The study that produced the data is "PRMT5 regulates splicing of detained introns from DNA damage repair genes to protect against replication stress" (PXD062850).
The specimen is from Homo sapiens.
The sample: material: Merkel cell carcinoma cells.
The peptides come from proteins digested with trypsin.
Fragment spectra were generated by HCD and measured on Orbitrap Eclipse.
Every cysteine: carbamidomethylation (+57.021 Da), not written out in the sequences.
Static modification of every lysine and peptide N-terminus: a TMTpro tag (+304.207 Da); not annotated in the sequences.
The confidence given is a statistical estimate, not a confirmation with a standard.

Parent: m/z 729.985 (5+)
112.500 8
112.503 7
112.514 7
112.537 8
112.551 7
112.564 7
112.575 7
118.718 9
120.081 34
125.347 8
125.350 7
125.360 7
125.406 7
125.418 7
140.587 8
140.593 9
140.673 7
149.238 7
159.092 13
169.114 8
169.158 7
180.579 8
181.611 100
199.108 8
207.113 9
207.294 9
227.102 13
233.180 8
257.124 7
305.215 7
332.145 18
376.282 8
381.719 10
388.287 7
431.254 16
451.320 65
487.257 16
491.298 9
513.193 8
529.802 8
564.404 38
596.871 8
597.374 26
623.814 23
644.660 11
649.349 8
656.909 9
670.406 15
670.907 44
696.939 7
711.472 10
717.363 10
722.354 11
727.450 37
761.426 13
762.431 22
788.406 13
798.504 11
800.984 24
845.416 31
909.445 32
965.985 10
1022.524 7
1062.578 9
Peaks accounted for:
mz,ion
120.081,imm F
305.215,cleaved tag
451.320,y1
487.257,b6^2+
564.404,y2
623.814,b8^2+
711.472,y3
722.354,b10-H2O^2+
761.426,b4
798.504,y4
845.416,b12^2+
909.445,b13^2+
965.985,b14^2+
1022.524,b15^2+
Sequence: TAFHPDLCSQLDQLLQQQSGEFSFLK
Confidence in the match: 0.90
Close rivals: none in contention
Modifications: only the fixed ones
Elemental formula: C151[13C]14H255N37[15N]4O49S
Calculated mass: 3644.8794 Da
Explained intensity: 32%
Backbone bonds with an ion: 11 of 25
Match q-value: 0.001
Protein match: Chromatin assembly factor 1 subunit A (CHAF1A, Q13111)
Organism: Homo sapiens
Observed mass: 3644.889 Da